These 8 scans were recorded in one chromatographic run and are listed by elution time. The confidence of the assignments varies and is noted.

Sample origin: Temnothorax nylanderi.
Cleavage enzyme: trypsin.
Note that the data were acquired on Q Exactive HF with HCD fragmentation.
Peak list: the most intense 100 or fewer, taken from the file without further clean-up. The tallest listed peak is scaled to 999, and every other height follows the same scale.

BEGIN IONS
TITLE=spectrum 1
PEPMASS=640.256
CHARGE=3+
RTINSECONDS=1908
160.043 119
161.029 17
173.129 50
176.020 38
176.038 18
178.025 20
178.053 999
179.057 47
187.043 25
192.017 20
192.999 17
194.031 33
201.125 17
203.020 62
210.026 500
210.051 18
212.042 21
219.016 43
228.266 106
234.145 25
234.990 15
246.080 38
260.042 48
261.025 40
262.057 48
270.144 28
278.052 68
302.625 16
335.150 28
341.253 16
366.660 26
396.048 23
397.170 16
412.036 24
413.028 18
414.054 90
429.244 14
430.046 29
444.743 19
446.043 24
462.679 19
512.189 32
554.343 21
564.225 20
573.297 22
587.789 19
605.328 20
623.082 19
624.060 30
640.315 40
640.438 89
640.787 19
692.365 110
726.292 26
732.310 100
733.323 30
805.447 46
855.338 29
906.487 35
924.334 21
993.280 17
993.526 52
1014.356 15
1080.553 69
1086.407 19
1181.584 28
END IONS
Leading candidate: HC(+57.02)VDVDEC(+57.02)ATPANDC(+57.02)R
Match confidence: strong
Close rivals: n/a
Monoisotopic mass: 1917.7404 Da; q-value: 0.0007; Residues whose order the peaks leave open: H1-V3, V5-D6, C8-A9, P11-A12, N13-D14, C15-R16
Labelled peaks: 335.15 -> y2; 366.66 -> y6^2; 397.17 -> b3; 512.19 -> b4; 564.23 -> y4; 726.29 -> b6; 732.31 -> y6; 855.34 -> b7; 1086.41 -> b9

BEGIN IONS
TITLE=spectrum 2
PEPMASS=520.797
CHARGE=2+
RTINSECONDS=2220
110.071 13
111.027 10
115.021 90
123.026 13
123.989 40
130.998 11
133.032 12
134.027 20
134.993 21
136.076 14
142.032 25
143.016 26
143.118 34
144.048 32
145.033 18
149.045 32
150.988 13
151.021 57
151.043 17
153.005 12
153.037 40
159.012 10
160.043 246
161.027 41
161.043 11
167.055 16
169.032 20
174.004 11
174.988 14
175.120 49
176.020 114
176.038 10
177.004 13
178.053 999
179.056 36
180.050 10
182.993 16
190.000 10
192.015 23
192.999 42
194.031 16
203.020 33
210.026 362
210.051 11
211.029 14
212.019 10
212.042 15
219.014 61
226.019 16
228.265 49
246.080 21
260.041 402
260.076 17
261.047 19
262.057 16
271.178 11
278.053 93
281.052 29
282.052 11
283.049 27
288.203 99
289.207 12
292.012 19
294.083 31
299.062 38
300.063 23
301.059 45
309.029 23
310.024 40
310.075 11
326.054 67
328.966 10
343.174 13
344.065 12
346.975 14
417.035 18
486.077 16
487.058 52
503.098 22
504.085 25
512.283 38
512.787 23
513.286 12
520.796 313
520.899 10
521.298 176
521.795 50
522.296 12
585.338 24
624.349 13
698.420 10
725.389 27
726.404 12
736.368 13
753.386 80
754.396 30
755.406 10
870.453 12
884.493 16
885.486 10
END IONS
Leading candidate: RGEIPAEIR
Match confidence: strong
Close rivals: n/a
Monoisotopic mass: 1039.5774 Da; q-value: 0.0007; Residues whose order the peaks leave open: G2-E3, P5-A6
Labelled peaks: 175.12 -> y1; 271.18 -> y2-NH3; 288.20 -> y2; 289.21 -> y2 M+1; 343.17 -> b3; 512.28 -> prec-NH3^2; 512.79 -> prec-NH3^2 M+1; 513.29 -> prec-NH3^2 M+2; 520.80 -> prec^2; 521.30 -> prec^2 M+1; 521.80 -> prec^2 M+2; 522.30 -> prec^2 M+3; 585.34 -> y5; 624.35 -> b6; 698.42 -> y6; 736.37 -> b7-NH3; 753.39 -> b7; 884.49 -> y8

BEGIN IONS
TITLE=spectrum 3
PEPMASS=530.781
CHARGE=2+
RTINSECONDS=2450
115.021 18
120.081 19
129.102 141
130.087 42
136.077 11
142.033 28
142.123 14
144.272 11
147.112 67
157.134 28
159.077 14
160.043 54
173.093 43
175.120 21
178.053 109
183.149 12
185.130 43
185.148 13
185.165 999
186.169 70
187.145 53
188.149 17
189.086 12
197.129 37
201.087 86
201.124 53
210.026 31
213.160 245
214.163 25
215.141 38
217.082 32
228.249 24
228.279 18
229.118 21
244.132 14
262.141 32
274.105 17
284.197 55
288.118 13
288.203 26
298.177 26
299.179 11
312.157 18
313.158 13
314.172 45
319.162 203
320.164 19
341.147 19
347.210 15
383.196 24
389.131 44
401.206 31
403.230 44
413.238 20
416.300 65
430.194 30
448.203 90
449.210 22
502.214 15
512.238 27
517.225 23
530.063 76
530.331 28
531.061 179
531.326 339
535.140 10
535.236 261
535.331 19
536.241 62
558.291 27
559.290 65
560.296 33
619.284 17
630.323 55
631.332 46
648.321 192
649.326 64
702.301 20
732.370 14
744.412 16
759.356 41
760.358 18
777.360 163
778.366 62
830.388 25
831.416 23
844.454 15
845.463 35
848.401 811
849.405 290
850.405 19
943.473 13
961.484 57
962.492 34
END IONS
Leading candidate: VIAEISEGDK
Match confidence: very strong
Close rivals: n/a
Monoisotopic mass: 1059.5448 Da; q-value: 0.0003; Residues whose order the peaks leave open: none
Labelled peaks: 129.10 -> y1-H2O; 130.09 -> y1-NH3; 147.11 -> y1; 157.13 -> internal IA-CO; 173.09 -> internal AE-CO; 185.13 -> internal IA; 185.17 -> a2; 186.17 -> a2 M+1; 189.09 -> internal SE-CO; 201.09 -> internal AE; 201.12 -> internal IS; 213.16 -> b2; 214.16 -> b2 M+1; 217.08 -> internal SE; 244.13 -> y2-H2O; 262.14 -> y2; 274.11 -> internal SEG; 284.20 -> b3; 314.17 -> internal IAE; 319.16 -> y3; 320.16 -> y3 M+1; 389.13 -> internal SEGD; 401.21 -> internal AEIS; 413.24 -> b4; 430.19 -> y4-H2O; 448.20 -> y4; 449.21 -> y4 M+1; 517.23 -> y5-H2O; 535.24 -> y5; 536.24 -> y5 M+1; 648.32 -> y6; 649.33 -> y6 M+1; 759.36 -> y7-H2O; 760.36 -> y7-H2O M+1; 777.36 -> y7; 778.37 -> y7 M+1; 830.39 -> y8-H2O; 848.40 -> y8; 849.41 -> y8 M+1; 850.41 -> y8 M+2; 943.47 -> y9-H2O; 961.48 -> y9; 962.49 -> y9 M+1

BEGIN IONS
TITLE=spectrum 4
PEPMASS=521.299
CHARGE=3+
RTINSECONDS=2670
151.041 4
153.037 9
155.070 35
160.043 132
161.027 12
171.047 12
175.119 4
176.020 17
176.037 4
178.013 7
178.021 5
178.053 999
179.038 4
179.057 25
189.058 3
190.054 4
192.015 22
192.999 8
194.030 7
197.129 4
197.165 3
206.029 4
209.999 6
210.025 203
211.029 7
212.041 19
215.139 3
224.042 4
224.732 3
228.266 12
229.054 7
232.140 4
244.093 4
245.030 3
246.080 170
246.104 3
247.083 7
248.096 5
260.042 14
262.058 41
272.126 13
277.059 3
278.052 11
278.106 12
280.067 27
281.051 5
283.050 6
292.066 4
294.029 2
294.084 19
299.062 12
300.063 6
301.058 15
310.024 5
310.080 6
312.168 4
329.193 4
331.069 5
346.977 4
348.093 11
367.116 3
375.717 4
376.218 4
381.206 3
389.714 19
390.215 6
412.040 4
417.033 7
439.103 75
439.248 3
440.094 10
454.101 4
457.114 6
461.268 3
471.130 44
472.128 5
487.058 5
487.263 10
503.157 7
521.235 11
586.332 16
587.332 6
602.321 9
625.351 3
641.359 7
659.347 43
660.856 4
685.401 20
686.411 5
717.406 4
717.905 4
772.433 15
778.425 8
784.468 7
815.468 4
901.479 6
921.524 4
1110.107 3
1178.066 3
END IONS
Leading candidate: KLDQGVHVVVGTPGR
Match confidence: weak
Close rivals: n/a
Labelled peaks: 175.12 -> y1; 232.14 -> y2; 312.17 -> y3-NH3; 329.19 -> y3; 381.21 -> b7-NH3^2; 389.71 -> b7^2; 390.22 -> b7^2 M+1; 439.25 -> b8^2; 461.27 -> y9^2; 487.26 -> y5; 586.33 -> y6; 587.33 -> y6 M+1; 641.36 -> b6; 660.86 -> y13^2; 685.40 -> y7; 717.41 -> y14^2; 717.91 -> y14^2 M+1; 778.43 -> b7; 784.47 -> y8; 921.52 -> y9

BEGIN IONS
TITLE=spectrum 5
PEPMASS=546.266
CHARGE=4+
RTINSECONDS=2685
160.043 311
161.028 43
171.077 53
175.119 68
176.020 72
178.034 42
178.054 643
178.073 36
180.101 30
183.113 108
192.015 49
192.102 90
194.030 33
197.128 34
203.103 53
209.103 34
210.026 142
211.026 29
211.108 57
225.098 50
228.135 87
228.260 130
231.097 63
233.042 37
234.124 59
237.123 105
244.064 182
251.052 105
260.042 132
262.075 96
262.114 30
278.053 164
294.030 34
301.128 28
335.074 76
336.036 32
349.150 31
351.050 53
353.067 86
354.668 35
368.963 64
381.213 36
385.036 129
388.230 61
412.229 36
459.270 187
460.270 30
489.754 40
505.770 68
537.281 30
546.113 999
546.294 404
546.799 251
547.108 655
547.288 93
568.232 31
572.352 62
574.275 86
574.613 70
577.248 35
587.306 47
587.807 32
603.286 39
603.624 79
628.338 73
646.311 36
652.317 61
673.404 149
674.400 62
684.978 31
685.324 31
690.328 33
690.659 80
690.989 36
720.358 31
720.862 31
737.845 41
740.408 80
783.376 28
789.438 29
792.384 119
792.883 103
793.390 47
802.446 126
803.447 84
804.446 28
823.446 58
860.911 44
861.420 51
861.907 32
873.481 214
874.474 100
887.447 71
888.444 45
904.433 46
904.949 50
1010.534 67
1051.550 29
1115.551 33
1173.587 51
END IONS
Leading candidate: LNFSHGSHEYHAETIANVR
Match confidence: very strong
Close rivals: n/a
Monoisotopic mass: 2181.0352 Da; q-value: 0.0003; Source protein: Pyruvate kinase (LOC112454404, A0A6J1PQE2); Residues whose order the peaks leave open: G6-S7, H8-E9, N17-V18
Labelled peaks: 175.12 -> y1; 211.11 -> b2-NH3; 228.14 -> b2; 349.15 -> internal NFS; 388.23 -> y3; 459.27 -> y4; 460.27 -> y4 M+1; 505.77 -> y9^2; 572.35 -> y5; 574.28 -> y15^3; 574.61 -> y15^3 M+1; 587.31 -> y10^2; 587.81 -> y10^2 M+1; 603.29 -> y16^3; 603.62 -> y16^3 M+1; 652.32 -> y17^3; 673.40 -> y6; 690.33 -> y18^3; 690.66 -> y18^3 M+1; 690.99 -> y18^3 M+2; 720.36 -> y12^2; 720.86 -> y12^2 M+1; 783.38 -> y14-H2O^2; 792.38 -> y14^2; 792.88 -> y14^2 M+1; 793.39 -> y14^2 M+2; 802.45 -> y7; 803.45 -> y7 M+1; 804.45 -> y7 M+2; 860.91 -> y15^2; 861.42 -> y15^2 M+1; 873.48 -> y8; 904.43 -> y16^2; 1010.53 -> y9; 1173.59 -> y10

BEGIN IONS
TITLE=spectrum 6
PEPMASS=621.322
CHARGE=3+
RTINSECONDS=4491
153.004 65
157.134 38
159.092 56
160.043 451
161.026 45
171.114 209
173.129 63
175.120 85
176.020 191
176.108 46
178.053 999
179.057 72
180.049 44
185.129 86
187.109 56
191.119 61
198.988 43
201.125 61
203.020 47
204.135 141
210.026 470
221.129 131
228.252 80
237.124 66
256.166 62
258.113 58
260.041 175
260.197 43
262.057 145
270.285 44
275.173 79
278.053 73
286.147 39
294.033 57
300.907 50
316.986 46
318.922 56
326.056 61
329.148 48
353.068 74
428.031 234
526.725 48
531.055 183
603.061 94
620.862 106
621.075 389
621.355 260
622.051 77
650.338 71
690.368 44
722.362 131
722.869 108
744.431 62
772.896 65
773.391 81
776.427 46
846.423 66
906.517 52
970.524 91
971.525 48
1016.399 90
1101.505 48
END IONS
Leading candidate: VAFTGSTEVGHAIM(+15.99)VAAGK
Match confidence: strong
Close rivals: n/a
Monoisotopic mass: 1860.9404 Da; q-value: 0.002; Residues whose order the peaks leave open: V1-A2, G5-S6, T7-V9, G10-H11, A12-A16, G18-K19
Labelled peaks: 171.11 -> b2; 187.11 -> y2-NH3; 204.14 -> y2; 275.17 -> y3; 650.34 -> y13^2; 690.37 -> y15-CH4SO^2; 722.36 -> y15^2; 722.87 -> y15^2 M+1; 772.90 -> y16^2; 773.39 -> y16^2 M+1; 776.43 -> y8; 846.42 -> y17^2; 906.52 -> y10-CH4SO; 970.52 -> y10; 971.53 -> y10 M+1

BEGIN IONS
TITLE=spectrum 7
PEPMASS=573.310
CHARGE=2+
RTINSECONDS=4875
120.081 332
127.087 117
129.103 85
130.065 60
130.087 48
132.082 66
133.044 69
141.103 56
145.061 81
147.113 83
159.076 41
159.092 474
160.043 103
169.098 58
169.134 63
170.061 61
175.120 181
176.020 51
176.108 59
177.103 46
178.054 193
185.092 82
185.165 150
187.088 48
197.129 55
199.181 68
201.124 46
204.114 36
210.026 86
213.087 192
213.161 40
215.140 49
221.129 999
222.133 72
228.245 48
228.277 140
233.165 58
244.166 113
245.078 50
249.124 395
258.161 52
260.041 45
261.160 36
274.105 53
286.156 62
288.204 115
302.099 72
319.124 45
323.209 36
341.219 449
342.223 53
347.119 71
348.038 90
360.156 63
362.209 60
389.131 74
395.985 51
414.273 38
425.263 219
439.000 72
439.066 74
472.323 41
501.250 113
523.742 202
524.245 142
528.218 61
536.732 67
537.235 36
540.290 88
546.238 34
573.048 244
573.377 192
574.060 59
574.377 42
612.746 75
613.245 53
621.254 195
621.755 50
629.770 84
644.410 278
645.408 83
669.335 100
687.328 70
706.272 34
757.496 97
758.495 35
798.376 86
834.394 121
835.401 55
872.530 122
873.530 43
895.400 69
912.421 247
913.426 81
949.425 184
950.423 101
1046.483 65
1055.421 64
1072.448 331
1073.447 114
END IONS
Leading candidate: SGEDLATAILR
Match confidence: strong
Close rivals: n/a
Monoisotopic mass: 1144.6088 Da; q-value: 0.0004; Source protein: vesicle-fusing ATPase (LOC112462732, A0A6J1QUW4); Residues whose order the peaks leave open: S1-G2, A6-T7, A8-I9
Labelled peaks: 145.06 -> b2; 175.12 -> y1; 274.11 -> b3; 288.20 -> y2; 389.13 -> b4; 472.32 -> y4; 644.41 -> y6; 645.41 -> y6 M+1; 757.50 -> y7; 758.50 -> y7 M+1; 872.53 -> y8; 873.53 -> y8 M+1
Likely interfering peptide: VPDFWC(+57.02)PPK [z=2] - 147.11 -> y1; 197.13 -> b2; 244.17 -> y2; 341.22 -> y3; 501.25 -> y4; 687.33 -> y5; 834.39 -> y6; 949.43 -> y7; 1046.48 -> y8

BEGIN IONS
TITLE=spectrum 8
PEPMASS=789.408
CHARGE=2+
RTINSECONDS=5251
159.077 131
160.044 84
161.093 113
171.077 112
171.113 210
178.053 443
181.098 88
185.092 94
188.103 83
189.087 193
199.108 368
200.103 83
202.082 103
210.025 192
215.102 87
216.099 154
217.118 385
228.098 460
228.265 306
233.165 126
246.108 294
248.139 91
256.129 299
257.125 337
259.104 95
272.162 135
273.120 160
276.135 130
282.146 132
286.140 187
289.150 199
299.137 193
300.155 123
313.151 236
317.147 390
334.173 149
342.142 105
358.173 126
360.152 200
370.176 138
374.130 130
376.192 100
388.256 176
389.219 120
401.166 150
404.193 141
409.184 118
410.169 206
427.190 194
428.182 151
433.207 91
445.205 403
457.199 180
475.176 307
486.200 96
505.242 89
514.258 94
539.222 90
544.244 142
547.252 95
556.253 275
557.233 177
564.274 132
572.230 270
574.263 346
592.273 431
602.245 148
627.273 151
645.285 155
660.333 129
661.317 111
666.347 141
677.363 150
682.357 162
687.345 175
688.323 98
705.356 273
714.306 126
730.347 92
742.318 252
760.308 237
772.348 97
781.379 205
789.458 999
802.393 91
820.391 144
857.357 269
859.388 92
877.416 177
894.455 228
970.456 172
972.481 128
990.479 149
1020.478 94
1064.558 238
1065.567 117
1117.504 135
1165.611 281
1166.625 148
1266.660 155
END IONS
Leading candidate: VDPTTGLIDYDGLAK
Match confidence: strong
Close rivals: n/a
Monoisotopic mass: 1576.7985 Da; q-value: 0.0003; Residues whose order the peaks leave open: V1-D2, G6-L7, Y10-D11, G12-K15
Labelled peaks: 215.10 -> b2; 388.26 -> y4; 514.26 -> b5; 666.35 -> y6; 682.36 -> y13^2; 781.38 -> y7; 894.46 -> y8; 1064.56 -> y10; 1065.57 -> y10 M+1; 1165.61 -> y11; 1166.63 -> y11 M+1; 1266.66 -> y12